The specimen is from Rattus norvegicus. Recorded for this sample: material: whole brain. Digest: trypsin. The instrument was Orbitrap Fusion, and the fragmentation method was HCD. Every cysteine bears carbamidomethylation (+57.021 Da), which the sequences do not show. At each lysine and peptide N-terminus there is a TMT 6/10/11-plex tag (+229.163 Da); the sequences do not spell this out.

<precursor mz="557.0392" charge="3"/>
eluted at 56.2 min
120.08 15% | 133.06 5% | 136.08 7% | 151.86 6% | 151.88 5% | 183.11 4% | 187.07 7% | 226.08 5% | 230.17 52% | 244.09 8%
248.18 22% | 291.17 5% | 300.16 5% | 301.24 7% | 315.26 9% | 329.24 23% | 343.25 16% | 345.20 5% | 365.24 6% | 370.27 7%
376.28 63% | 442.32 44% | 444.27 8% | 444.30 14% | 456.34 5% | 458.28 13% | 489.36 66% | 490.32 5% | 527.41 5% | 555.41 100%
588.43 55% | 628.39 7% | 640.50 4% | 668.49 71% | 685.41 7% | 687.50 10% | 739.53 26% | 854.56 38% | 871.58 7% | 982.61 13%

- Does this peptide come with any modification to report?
  The answer is no.

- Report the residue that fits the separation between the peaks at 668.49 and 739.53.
  Spacing 71.04 -> alanine (A), residue mass 71.04.

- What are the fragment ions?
  376.28 y1 +K, 489.36 y2 +I, 588.43 y3 +V, 687.50 y4 +V, 329.24 b1 +V, 442.32 b2 +L, 555.41 b3 +L, 668.49 b4 +L, 739.53 b5 +A, 854.56 b6 +D, 982.61 b7 +Q, 301.24 a1, 527.41 a3, 640.50 a4, 187.07 int. AD, 244.09 int. DQ, 300.16 int. LAD, 230.17 cleaved tag

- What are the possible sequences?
  * VLLLADQVVIK (prob. 99%)

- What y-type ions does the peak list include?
  y1, y2, y3 and y4.